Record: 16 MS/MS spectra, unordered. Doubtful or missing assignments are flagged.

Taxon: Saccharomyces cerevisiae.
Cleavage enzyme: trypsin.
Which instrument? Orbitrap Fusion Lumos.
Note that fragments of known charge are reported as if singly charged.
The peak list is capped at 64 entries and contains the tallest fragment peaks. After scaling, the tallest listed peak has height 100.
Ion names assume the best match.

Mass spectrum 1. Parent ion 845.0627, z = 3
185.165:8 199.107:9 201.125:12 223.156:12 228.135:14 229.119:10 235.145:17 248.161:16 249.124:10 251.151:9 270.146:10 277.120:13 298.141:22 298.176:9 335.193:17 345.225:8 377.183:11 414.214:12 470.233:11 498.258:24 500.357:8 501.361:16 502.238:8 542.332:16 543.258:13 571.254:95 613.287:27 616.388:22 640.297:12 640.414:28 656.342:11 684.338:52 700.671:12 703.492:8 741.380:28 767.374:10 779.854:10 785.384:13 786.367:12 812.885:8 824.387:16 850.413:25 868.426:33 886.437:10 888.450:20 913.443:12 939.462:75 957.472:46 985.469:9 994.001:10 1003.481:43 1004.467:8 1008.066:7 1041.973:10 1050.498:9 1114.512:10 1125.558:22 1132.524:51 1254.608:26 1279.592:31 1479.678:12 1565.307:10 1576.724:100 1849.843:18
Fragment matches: int HI-CO 223.156, y2 248.161, int HI 251.151, int TAP 270.146, b4-H2O 2+ 277.120, y5-H2O 2+ 298.141, y3 335.193, int IYH 414.214, b8-H2O 2+ 470.233, y4 498.258, y8 2+ 502.238, a4 543.258, b4 571.254, y5 613.287, y10 2+ 640.297, a5 656.342, b5 684.338, y18 3+ 700.671, y6 741.380, b6-H2O 767.374, y13-H2O 2+ 779.854, b6 785.384, y14 2+ 824.387, b7-H2O 868.426, b7 886.437, y7 888.450, b8-H2O 939.462, b8 957.472, y8-H2O 985.469, y8 1003.481, y18 2+ 1050.498, y9-H2O 1114.512, b10 1125.558, y9 1132.524, b11 1254.608, y10 1279.592, y12 1479.678, y13 1576.724, y16 1849.843
Possible peptides:
1) [+27.9949]-EIYHITTAPAEFEDFKDYSTK 85%
Precursor error: -1.3 ppm | Bonds covered: 17 of 20 | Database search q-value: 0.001

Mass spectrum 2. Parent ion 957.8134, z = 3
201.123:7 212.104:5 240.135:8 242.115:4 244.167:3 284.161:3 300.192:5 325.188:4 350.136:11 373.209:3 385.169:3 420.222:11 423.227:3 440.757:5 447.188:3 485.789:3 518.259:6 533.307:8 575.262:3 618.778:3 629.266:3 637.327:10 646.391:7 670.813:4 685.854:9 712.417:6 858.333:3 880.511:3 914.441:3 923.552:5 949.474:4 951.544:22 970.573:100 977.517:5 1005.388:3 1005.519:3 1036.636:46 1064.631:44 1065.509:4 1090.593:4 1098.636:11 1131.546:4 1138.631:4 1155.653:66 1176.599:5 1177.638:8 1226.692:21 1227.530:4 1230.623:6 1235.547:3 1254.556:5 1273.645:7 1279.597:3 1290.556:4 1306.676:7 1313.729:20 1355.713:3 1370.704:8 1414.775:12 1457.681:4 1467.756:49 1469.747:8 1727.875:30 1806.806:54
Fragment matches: int PAA 240.135, b8 2+ 440.757, y5 518.259, int PPSDMT 629.266, b6 712.417, b8 880.511, a9 923.552, y9 949.474, b9 951.544, a10 1036.636, b10 1064.631, y12 1279.597, y17 1806.806
Possible peptides:
1) FTRPPIPAALPPSDMTNDNGFLGEANK isolated at M+1 90%
Bonds covered: 7 of 26 | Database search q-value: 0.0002

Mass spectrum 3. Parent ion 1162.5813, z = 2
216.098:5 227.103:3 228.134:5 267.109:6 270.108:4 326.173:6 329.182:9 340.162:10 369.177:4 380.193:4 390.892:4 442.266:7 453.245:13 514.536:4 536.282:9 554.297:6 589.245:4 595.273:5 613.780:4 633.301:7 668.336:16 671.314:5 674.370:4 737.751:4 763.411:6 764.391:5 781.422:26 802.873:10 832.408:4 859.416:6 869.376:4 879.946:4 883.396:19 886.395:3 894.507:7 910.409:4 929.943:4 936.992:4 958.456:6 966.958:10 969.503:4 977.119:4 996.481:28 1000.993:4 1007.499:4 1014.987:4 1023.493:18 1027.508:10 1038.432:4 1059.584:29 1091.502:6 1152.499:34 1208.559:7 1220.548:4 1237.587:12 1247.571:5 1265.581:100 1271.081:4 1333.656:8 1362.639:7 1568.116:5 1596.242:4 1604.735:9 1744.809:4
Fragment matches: int TN 216.098, int PE 227.103, int NL 228.134, int HE 267.109, b3 270.108, int PEV 326.173, int LTN 329.182, int PGGQ 340.162, int HEI 380.193, int LTNL 442.266, int PGGQL 453.245, int PGGQLT 554.297, b6 595.273, b15 2+ 802.873, b16 2+ 859.416, b8-NH3 869.376, b8 886.395, b18 2+ 966.958, b19-NH3 2+ 1014.987, b19 2+ 1023.493, y10 1059.584, b10 1152.499, a11 1237.587, b11-H2O 1247.571, b11 1265.581, b12 1362.639, b15 1604.735
Possible peptides:
1) GPDPEVYQHEIPGGQLTNLLF 99%
Precursor error: -0.2 ppm | Bonds covered: 10 of 20 | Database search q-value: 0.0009

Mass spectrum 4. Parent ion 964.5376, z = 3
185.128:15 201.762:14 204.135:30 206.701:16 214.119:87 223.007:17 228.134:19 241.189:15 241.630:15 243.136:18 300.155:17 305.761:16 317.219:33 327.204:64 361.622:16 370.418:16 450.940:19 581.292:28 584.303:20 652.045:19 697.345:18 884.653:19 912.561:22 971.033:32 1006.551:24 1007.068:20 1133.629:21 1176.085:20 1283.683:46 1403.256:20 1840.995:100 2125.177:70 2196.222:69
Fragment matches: y2 204.135, b2 214.119, int LAD 300.155, y3 317.219, b3 327.204, y9 912.561, y23 2+ 1133.629, y18 1840.995
Possible peptides:
1) VNLADLAALAVPAGFRDDGLPNGITLIGK 90%
Precursor error: -0.2 ppm | Bonds covered: 7 of 28 | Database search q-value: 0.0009

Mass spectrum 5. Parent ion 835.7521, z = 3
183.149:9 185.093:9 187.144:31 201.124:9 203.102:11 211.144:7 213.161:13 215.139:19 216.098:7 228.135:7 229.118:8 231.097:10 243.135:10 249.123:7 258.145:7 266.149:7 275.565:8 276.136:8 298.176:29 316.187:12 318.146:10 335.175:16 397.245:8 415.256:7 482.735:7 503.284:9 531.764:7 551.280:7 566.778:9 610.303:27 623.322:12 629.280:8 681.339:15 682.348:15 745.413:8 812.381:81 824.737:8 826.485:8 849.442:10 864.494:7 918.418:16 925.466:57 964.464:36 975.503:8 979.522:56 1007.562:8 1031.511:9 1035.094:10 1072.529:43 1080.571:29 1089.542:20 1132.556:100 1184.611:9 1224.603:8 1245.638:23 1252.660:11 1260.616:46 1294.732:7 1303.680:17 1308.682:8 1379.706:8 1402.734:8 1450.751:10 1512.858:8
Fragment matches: a2 187.144, int IS 201.124, b2 215.139, int TF 249.123, int KE 258.145, int FQ 276.136, b3-H2O 298.176, b3 316.187, y3-NH3 318.146, y3 335.175, b8 2+ 482.735, b10 2+ 566.778, y5 610.303, b11 2+ 623.322, y6 681.339, y7 812.381, b7 849.442, y8 925.466, b8 964.464, y9 1072.529, b10 1132.556, b11 1245.638, y11 1260.616
Possible peptides:
1) TITFKEEDPAISTFIMAFQGMK 99%
Precursor error: +0.5 ppm | Bonds covered: 12 of 21 | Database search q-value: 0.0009

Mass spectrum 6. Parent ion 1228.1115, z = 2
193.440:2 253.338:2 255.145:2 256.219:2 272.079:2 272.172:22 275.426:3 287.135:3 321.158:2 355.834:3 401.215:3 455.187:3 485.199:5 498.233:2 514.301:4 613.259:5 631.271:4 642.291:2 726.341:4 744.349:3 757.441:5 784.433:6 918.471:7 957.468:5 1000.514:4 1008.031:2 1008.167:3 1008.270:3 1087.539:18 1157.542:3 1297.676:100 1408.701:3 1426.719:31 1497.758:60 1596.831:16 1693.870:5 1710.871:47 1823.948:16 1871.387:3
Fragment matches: y2-NH3 255.145, y2 272.172, int SAQ 287.135, y3 401.215, b6-H2O 485.199, y4 514.301, b7-H2O 613.259, b7 631.271, b8-H2O 726.341, b8 744.349, y7 784.433, b10 957.468, y9 1000.514, y10 1087.539, b12 1157.542, y12 1297.676, y13-H2O 1408.701, y13 1426.719, y14 1497.758, y15 1596.831, y16 1710.871, y17 1823.948
Possible peptides:
1) GTADSAQINVAEPISSENGVLEPR isolated at M+1 99%
Bonds covered: 12 of 23 | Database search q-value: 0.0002

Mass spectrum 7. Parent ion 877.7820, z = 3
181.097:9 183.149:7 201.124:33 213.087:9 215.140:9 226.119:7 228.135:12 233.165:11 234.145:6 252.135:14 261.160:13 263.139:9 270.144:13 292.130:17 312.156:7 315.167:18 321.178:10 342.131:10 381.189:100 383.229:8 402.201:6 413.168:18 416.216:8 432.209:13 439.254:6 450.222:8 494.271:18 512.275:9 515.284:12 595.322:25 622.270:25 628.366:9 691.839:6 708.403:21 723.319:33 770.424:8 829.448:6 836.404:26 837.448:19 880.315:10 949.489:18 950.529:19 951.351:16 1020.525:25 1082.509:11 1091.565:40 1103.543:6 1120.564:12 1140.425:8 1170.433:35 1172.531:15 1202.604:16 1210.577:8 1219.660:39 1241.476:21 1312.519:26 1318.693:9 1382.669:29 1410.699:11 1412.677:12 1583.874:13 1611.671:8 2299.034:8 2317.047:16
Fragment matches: int PGA 226.119, b3-H2O 270.144, int LNS 315.167, y4 381.189, int PTAI 383.229, b4 402.201, int STNI 416.216, y5 494.271, int PTAIE 512.275, b5 515.284, y6 595.322, b6 628.366, y7 708.403, b8 829.448, y8 837.448, y9 950.529, b10-NH3 1103.543, b10 1120.564, y12 1219.660, b12 1412.677
Possible peptides:
1) VSTNILNSYQYEPTAIEITLPGAH 99%
Precursor error: +0.5 ppm | Bonds covered: 12 of 23 | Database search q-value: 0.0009

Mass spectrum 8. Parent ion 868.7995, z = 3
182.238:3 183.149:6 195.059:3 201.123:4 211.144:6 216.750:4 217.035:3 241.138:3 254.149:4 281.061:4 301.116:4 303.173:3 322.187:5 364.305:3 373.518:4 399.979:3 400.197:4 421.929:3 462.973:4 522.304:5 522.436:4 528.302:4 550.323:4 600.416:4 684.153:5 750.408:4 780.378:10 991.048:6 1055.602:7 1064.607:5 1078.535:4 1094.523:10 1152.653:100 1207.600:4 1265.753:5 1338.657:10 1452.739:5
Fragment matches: int IP-CO 183.149, int IS 201.123, int IP 211.144, b3 322.187, b5 522.304, y9 2+ 528.302, int PPELI 550.323, b7 750.408, y9 1055.602, b10 1078.535, y10 1152.653, y11 1265.753, b12 1338.657
Possible peptides:
1) LAHISPMVNDLM[+15.9949]IPPELIDDIIK isolated at M+1 55%
2) LAHISPM[+15.9949]VNDLMIPPELIDDIIK isolated at M+1 35%
The site of the modification is ambiguous.

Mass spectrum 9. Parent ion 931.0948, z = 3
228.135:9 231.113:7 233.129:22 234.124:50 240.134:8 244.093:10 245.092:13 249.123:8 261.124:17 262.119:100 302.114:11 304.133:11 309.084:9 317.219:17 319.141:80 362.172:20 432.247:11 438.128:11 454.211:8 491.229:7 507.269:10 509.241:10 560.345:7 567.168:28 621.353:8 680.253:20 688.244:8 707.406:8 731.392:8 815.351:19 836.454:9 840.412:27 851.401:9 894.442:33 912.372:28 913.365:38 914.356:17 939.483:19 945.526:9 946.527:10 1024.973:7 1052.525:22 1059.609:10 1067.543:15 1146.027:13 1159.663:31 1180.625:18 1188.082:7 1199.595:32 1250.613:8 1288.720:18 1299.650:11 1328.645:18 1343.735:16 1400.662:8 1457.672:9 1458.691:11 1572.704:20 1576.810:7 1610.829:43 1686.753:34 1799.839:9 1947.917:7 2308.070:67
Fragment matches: int LN 228.135, int TF-H2O 231.113, int YP-CO 233.129, a2 234.124, b2-NH3 245.092, int TF 249.123, int YP 261.124, b2 262.119, b3-NH3 302.114, y3 317.219, b3 319.141, int PYT 362.172, y4 432.247, int PYTF 509.241, y5 560.345, y6 707.406, y7 836.454, y9 1052.525, y19-NH3 2+ 1146.027, y10 1199.595, y11 1328.645, y12 1457.672, y13 1572.704, y14 1686.753, y15 1799.839, y19 2308.070
Possible peptides:
1) NFGYPYTFLNDEEFTDEFKDGIK isolated at M+2 99%
Bonds covered: 15 of 22 | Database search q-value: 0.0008

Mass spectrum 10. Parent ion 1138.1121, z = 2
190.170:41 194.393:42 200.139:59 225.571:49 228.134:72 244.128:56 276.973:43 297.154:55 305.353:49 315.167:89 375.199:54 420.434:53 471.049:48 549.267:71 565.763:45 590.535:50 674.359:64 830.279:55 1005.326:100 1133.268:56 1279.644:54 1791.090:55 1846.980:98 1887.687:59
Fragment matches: a2 200.139, b2 228.134, y2-NH3 244.128, b3-H2O 297.154, b3 315.167, y3 375.199, y5 674.359, y16 1846.980
Possible peptides:
1) QVSLPASQYIDLALTWINNK isolated at M+1 80%

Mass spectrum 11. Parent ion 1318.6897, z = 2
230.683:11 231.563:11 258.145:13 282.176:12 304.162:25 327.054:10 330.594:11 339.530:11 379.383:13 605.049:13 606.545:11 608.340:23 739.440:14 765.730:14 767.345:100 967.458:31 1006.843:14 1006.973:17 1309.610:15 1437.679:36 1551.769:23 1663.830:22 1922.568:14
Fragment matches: b3 258.145, y2 304.162, b8-H2O 739.440, y6 767.345, y8 967.458, y11 1309.610, y12 1437.679, y14 1663.830
Possible peptides:
1) SGLLATTINTLLQNLDSIPNHDER isolated at M+1 90%
Bonds covered: 7 of 23 | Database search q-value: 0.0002

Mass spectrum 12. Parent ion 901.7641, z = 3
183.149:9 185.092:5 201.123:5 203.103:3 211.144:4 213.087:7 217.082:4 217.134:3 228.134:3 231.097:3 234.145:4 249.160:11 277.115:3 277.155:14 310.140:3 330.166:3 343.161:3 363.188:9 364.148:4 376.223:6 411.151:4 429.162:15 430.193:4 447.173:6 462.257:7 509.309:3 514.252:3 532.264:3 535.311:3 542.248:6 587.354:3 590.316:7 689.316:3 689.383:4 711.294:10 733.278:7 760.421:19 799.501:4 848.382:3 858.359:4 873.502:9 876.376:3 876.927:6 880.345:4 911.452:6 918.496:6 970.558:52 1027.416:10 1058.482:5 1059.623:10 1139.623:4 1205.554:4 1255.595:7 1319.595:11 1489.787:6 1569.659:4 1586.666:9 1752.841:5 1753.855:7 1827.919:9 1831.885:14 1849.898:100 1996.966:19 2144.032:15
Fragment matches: int PI-CO 183.149, a2 203.103, int PI 211.144, b2-H2O 213.087, int TD 217.082, int VQ 228.134, b2 231.097, int PPD 310.140, int TDI 330.166, y3 363.188, b4-H2O 429.162, b4 447.173, y4 462.257, int PIAVQ 509.309, b5-H2O 542.248, y5 590.316, b6-H2O 689.316, y6 689.383, y7 760.421, y8 873.502, y16 2+ 876.927, y9 970.558, b14 1586.666, y16 1752.841, y16 isotope 1753.855, y17-H2O 1831.885, y17 1849.898, y18 1996.966, y19 2144.032
Possible peptides:
1) ETTDIFFPPDATNDFPIAVQVSEK and a sodium ion in place of a proton (+21.982 Da), position not fixed by the fragments 90%

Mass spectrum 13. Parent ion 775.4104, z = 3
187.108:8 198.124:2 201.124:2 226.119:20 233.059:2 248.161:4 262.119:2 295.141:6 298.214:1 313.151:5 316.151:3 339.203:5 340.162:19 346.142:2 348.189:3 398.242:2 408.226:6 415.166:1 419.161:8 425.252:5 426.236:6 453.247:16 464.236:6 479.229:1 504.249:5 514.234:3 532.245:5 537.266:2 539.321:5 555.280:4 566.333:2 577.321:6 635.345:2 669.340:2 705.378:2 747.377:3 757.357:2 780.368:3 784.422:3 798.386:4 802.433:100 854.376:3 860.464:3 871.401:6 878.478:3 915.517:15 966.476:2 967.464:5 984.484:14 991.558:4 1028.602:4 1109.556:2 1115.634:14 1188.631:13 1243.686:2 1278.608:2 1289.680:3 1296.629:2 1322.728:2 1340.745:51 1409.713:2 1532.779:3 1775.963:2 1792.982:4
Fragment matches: b2 187.108, int PQ-CO 198.124, int SL 201.124, int PQ 226.119, int EC 233.059, y2 248.161, int PQS-H2O 295.141, int PQS 313.151, b3 316.151, int LPQ 339.203, int PQN 340.162, int ECL 346.142, b4 419.161, int IPQS 426.236, int LPQN 453.247, y4 464.236, a5 504.249, b5-H2O 514.234, b5 532.245, int PQSLI 539.321, int PQISE 555.280, y5 577.321, y6 705.378, b7 757.357, y7-H2O 784.422, y7 802.433, b8-NH3 854.376, b8 871.401, y8 915.517, b9-H2O 966.476, b9-NH3 967.464, b9 984.484, y9 1028.602, y10 1115.634, y11 1243.686, b12-H2O 1278.608, b12 1296.629, y12-H2O 1322.728, y12 1340.745, b13 1409.713, y16-NH3 1775.963, y16 1792.982
Possible peptides:
1) SVECLPQNIPQSLIPQISETK 99%
Precursor error: +0.0 ppm | Bonds covered: 16 of 20 | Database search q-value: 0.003

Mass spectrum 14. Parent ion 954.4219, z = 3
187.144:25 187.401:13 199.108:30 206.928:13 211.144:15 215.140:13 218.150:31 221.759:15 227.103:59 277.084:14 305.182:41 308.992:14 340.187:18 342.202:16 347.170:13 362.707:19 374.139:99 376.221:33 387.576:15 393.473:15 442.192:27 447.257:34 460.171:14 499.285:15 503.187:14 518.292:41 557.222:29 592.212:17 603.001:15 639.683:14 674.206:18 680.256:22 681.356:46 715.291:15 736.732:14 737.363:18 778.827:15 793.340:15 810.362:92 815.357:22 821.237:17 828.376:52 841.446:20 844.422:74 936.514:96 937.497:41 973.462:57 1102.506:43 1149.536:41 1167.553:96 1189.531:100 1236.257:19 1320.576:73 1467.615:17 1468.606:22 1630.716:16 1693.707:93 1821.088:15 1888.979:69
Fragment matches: int PT 199.108, b2 211.144, y2 218.150, int EP 227.103, int EM[+15.9949] 277.084, y3 305.182, int PLE 340.187, int PEM[+15.9949] 374.139, y4 376.221, int PTNE 442.192, y5 447.257, int TNED 460.171, y6 518.292, int PTNED 557.222, int PEM[+15.9949]MS 592.212, y7 681.356, b8-H2O 810.362, b8 828.376, y8 844.422, y9 973.462, y10 1102.506, b11-H2O 1149.536, b11 1167.553, y11 1189.531, y12 1320.576, y13 1467.615, y13 isotope 1468.606, y15 1693.707
Possible peptides:
1) LPTNEDGTPLEPEM[+15.9949]MSEEYYAAASAK isolated at M+1 95%
Bonds covered: 15 of 25 | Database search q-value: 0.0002

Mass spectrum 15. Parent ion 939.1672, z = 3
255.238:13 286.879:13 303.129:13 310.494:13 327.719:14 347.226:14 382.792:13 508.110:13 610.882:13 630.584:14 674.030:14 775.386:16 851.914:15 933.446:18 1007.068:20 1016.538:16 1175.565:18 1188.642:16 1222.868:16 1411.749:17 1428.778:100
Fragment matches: y3 347.226, b6 775.386, b8 933.446, y10 1016.538, b10 1175.565, y14-NH3 1411.749, y14 1428.778
Possible peptides:
1) IWQEFASALEVIPTTLAENAGLNSIK 60%

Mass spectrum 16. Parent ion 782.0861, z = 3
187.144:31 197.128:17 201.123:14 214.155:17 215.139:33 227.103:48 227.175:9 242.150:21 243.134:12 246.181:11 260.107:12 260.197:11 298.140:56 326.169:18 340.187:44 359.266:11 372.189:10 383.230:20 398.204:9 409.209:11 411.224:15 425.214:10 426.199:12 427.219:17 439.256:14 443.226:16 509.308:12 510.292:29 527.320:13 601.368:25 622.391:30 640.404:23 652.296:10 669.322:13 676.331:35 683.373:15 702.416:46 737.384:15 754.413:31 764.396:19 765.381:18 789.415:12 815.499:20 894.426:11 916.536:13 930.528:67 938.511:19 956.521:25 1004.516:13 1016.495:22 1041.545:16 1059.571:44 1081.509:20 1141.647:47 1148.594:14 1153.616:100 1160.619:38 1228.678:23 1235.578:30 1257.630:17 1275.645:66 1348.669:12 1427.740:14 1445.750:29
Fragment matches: int IT-CO 187.144, int IT-H2O 197.128, a2 214.155, int IT 215.139, b2 242.150, y2 246.181, int MQ 260.107, b3-NH3 326.169, y3 359.266, b4-NH3 439.256, b5-H2O 509.308, b5-NH3 510.292, b5 527.320, y5 601.368, b6-H2O 622.391, b6 640.404, y6 702.416, b7-NH3 754.413, y7 815.499, y8 930.528, b9-H2O 938.511, b9 956.521, y9 1059.571, y10 1160.619, y11-H2O 1257.630, y11 1275.645, y13-H2O 1427.740, y13 1445.750
Possible peptides:
1) QITLALMQGLDTEDLTNQLVK 99%
Precursor error: +0.4 ppm | Bonds covered: 14 of 20 | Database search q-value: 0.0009